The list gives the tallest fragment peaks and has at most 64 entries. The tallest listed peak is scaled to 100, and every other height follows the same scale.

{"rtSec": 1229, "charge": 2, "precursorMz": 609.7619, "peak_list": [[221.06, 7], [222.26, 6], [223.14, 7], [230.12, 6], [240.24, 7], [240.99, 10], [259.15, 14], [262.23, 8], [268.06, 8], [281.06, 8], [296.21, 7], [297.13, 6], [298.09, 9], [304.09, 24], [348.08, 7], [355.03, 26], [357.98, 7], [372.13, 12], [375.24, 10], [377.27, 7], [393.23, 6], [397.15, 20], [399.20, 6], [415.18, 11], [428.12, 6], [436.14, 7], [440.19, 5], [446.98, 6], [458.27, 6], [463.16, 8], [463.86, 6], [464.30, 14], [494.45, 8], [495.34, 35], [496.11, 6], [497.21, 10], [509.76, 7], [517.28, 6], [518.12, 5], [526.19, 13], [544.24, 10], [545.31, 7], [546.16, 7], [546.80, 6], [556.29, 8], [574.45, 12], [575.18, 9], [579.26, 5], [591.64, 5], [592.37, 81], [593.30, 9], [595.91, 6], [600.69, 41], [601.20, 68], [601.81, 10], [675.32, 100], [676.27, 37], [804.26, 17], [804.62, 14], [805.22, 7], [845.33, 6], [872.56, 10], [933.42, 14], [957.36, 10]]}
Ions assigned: y2 (262.23) | b3-H2O (268.06) | y3 (377.27) | b4-H2O (397.15) | b4 (415.18) | y4 (464.30) | b5-H2O (526.19) | b5 (544.24) | p-H2O^2+ (601.20) | y6 (675.32) | y6 13C (676.27) | y7 (804.26) | y8 (933.42) | b9 (957.36)
Assignment: EGVEEPNSDSR
Est. probability: 99%
PTMs: none
Calculated mass: 1217.5160 Da
Precursor error: -5.6 ppm
From protein: HELP domain-containing protein (AB1Y20_018296, A0AB34JRJ7)

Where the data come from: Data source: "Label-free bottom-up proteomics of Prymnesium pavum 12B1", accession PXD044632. The material is from Prymnesium parvum. Digest: trypsin. Instrument used: Orbitrap Fusion. Fragmentation used: CID. MS2 resolution: low (0.5 m/z tolerance).